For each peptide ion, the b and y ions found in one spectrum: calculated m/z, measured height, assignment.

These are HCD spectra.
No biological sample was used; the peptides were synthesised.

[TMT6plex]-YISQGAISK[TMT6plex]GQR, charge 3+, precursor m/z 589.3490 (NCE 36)
175.119 100 y_1
303.178 5 y_2
359.232 9 y_4(2+)
360.199 18 y_3
393.234 81 b_1
402.748 21 y_5(2+)
459.290 11 y_6(2+)
494.809 9 y_7(2+)
506.318 55 b_2
523.319 23 y_8(2+)
587.349 22 y_9(2+)
593.350 34 b_3
630.865 87 y_10(2+)
687.407 90 y_11(2+)
703.924 33 b_9(2+)
717.457 5 y_4
721.408 13 b_4
732.435 17 b_10(2+)
778.430 51 b_5
796.464 68 b_11(2+)
849.467 50 b_6
917.573 9 y_6
962.551 8 b_7
988.610 3 y_7
1045.632 13 y_8
1173.690 5 y_9
1260.722 8 y_10

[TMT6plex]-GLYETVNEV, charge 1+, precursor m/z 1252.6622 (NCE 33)
287.192 22 b_1
361.172 3 y_3
400.276 51 b_2
563.339 48 b_3
692.382 95 b_4
793.429 100 b_5
892.498 43 b_6
1006.541 34 b_7
1135.583 30 b_8

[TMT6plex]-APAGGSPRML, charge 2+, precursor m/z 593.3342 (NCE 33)
132.102 2 y_1
263.142 5 y_2
301.207 89 b_1
398.260 2 b_2
443.234 9 y_9(2+)
462.267 32 b_8(2+)
469.297 5 b_3
516.296 3 y_4
526.319 2 b_4
527.787 9 b_9(2+)
583.340 4 b_5
670.372 32 b_6
717.371 6 y_7
788.408 5 y_8
885.461 100 y_9

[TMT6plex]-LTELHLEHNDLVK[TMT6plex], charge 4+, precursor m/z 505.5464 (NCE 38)
343.254 6 b_1
376.276 100 y_1
401.563 8 b_8(3+)
412.247 26 b_5(2+)
439.577 14 b_9(3+)
444.302 9 b_2
468.789 8 b_6(2+)
475.344 77 y_2
477.782 3 y_6(2+)
477.919 49 b_10(3+)
533.311 21 b_7(2+)
573.345 40 b_3
588.428 13 y_3
601.840 12 b_8(2+)
658.862 5 b_9(2+)
667.375 1 y_9(2+)
686.429 26 b_4
703.455 5 y_4
716.375 16 b_10(2+)
817.498 2 y_5
823.488 7 b_5
936.572 3 b_6
1065.614 6 b_7

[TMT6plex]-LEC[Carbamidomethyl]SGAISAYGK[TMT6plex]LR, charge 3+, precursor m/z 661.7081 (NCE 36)
175.119 42 y_1
343.254 26 b_1
351.745 6 y_4(2+)
433.276 10 y_5(2+)
468.795 3 y_6(2+)
472.297 26 b_2
512.311 13 y_7(2+)
568.853 10 y_8(2+)
604.372 6 y_9(2+)
632.328 10 b_3
632.882 10 y_10(2+)
676.398 13 y_11(2+)
702.482 19 y_4
719.360 10 b_4
756.414 39 y_12(2+)
776.381 45 b_5
820.935 48 y_13(2+)
847.418 100 b_6
848.461 35 b_12(2+)
865.546 19 y_5
905.003 39 b_13(2+)
936.583 19 y_6
960.502 16 b_7
1023.615 55 y_7
1047.534 10 b_8
1118.571 10 b_9
1136.699 19 y_8
1207.736 6 y_9
1264.757 10 y_10
1281.635 3 b_10
1351.790 10 y_11
1511.820 6 y_12

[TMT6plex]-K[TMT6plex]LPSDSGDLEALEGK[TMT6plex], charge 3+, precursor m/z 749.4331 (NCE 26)
294.218 4 b_1(2+)
338.216 3 y_4(2+)
350.760 16 b_2(2+)
376.276 9 y_1
399.286 1 b_3(2+)
433.297 70 y_2
442.802 4 b_4(2+)
500.316 100 b_5(2+)
543.832 8 b_6(2+)
562.340 67 y_3
572.342 6 b_7(2+)
587.428 4 b_1
629.856 97 b_8(2+)
675.424 38 y_4
686.398 43 b_9(2+)
700.512 5 b_2
746.461 26 y_5
750.919 65 b_10(2+)
773.894 2 y_13(2+)
786.438 68 b_11(2+)
830.436 1 y_14(2+)
842.980 32 b_12(2+)
875.504 11 y_6
907.501 27 b_13(2+)
936.012 3 b_14(2+)
988.588 10 y_7
999.624 1 b_5
1160.636 1 y_9
1247.668 11 y_10
1258.704 2 b_8
1371.788 1 b_9
1500.831 1 b_10
1546.780 2 y_13

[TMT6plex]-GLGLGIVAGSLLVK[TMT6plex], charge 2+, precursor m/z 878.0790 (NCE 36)
287.192 24 b_1
376.276 100 y_1
400.276 35 b_2
457.297 46 b_3
475.344 52 y_2
570.381 51 b_4
588.428 42 y_3
627.403 79 b_5
701.512 16 y_4
740.487 97 b_6
788.544 15 y_5
839.555 74 b_7
845.566 58 y_6
910.592 43 b_8
916.603 70 y_7
967.614 17 b_9
1015.671 54 y_8
1054.646 30 b_10
1128.755 11 y_9
1167.730 30 b_11
1185.777 38 y_10
1280.814 37 b_12
1298.861 7 y_11
1355.882 19 y_12
1379.882 26 b_13
1468.966 5 y_13